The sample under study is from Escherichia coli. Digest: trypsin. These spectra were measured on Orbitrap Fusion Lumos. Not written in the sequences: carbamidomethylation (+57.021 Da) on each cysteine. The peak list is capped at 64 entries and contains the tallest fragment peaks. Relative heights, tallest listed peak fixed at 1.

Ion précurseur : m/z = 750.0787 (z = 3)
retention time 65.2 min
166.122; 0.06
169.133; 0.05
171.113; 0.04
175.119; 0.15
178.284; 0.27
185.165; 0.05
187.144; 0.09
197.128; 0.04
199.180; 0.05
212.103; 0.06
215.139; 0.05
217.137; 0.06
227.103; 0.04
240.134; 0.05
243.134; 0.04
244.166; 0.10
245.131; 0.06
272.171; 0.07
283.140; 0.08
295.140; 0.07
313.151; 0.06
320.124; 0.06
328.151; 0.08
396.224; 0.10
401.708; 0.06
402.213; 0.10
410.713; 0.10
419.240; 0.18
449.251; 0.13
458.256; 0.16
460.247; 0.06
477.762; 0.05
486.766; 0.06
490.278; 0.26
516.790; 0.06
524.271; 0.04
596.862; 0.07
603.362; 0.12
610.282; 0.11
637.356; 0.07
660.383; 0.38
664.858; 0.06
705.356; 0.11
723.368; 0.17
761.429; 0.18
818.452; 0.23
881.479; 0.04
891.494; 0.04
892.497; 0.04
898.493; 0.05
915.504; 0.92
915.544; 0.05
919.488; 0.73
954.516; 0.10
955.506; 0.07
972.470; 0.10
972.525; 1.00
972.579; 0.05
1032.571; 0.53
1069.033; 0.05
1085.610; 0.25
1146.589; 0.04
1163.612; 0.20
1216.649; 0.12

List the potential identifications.
* LPANPETPVIMIGPGTGIAPFR [0.99]

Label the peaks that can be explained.
169.133 = internal PV-CO, 171.113 = internal IG, 175.119 = y1, 197.128 = internal PV, 212.103 = internal NP, 217.137 = internal IM-CO, 227.103 = internal PE, 245.131 = internal IM, 283.140 = internal PAN, 313.151 = internal GPGT, 328.151 = internal PET, 396.224 = b4, 402.213 = y3-NH3, 419.240 = y3, 449.251 = y9-H2O++, 458.256 = y9++, 477.762 = y10-H2O++, 486.766 = y10++, 490.278 = y4, 524.271 = internal PETPV, 603.362 = y5, 610.282 = internal PANPET, 637.356 = internal PETPVI, 660.383 = y6, 705.356 = b7-H2O, 723.368 = b7, 761.429 = y7, 818.452 = y8, 891.494 = a9, 892.497 = a9 isotope, 915.504 = y9, 919.488 = b9, 954.516 = y10-H2O, 955.506 = y10-NH3, 972.525 = y10, 1032.571 = b10, 1085.610 = y11, 1146.589 = b11-NH3, 1163.612 = b11, 1216.649 = y12

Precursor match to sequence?
The calculated m/z comes out at 750.0768, for an error of +2.5 ppm.